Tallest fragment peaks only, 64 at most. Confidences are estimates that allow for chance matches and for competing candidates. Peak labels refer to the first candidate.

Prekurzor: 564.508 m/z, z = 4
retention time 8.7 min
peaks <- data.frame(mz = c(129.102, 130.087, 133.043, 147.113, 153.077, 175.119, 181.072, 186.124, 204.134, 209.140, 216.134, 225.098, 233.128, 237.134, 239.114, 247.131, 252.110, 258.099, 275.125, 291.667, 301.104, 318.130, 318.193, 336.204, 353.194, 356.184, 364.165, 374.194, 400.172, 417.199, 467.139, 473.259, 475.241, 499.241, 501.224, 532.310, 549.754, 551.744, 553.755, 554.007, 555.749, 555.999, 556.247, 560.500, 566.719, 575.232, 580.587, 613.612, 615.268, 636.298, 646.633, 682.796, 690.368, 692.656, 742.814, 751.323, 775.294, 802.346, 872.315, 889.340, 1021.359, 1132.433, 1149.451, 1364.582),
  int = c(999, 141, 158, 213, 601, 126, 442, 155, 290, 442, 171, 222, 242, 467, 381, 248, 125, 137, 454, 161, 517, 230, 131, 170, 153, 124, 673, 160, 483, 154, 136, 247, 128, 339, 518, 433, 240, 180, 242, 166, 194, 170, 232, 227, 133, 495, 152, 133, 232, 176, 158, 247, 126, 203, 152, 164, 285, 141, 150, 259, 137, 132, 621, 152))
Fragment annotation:
m/z 147.113: y1 +K
m/z 204.134: y2 +G
m/z 364.165: y3 +C[+57.0215]
m/z 501.224: y4 +H
m/z 615.268: y5 +N
m/z 775.294: y6 +C[+57.0215]
m/z 889.340: y7 +N
m/z 1149.451: y9 +PY
m/z 575.232: y9++
m/z 1364.582: y11 +SK
m/z 682.796: y11++
m/z 751.323: y12++ +H
m/z 580.587: y14+++ +HT
m/z 613.612: y15+++ +V
m/z 646.633: y16+++ +V
m/z 181.072: b1 +[+43.0058]-H
m/z 318.130: b2 +H
m/z 417.199: b3 +V
m/z 129.102: y1-H2O
m/z 130.087: y1-NH3
m/z 186.124: y2-H2O
m/z 872.315: y7-NH3
m/z 1132.433: y9-NH3
m/z 566.719: y9-NH3++
m/z 742.814: y12-NH3++
m/z 153.077: a1
m/z 209.140: int(HV-CO)
m/z 216.134: int(SK)
m/z 225.098: int(HS)
m/z 237.134: int(HV)
m/z 239.114: int(HT)
m/z 252.110: int(NH)
m/z 336.204: int(HVV)
m/z 353.194: int(HSK)
m/z 473.259: int(HVVH)
m/z 475.241: int(VHTH)
m/z 133.043: Imm-C(cam)
Peptide: [+43.0058]-HHVVHTHSKPYNC[+57.0215]NHC[+57.0215]GK
Chance of being right: 0.99
Modified residues: carbamylation on the N-terminus, carbamidomethylation on C13 and carbamidomethylation on C16
Elemental formula: C94H139N35O27S2
Protein: Zinc finger protein 143 (ZNF143, P52747)
Organism: Homo sapiens
Measured neutral mass: 2254.003 Da
Order taken from the database: H5-T6, S8-K9, P10-Y11

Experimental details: Species of origin: Homo sapiens. Sample details: clinical group: histologically normal; time: adult; material: natural killer cells; extract: basic reversed-phase peptide fractionation; method: basic reversed-phase fractionation, LTQ Orbitrap Elite; fraction: 22. Proteins were cut into peptides with trypsin. Fragmentation | HCD.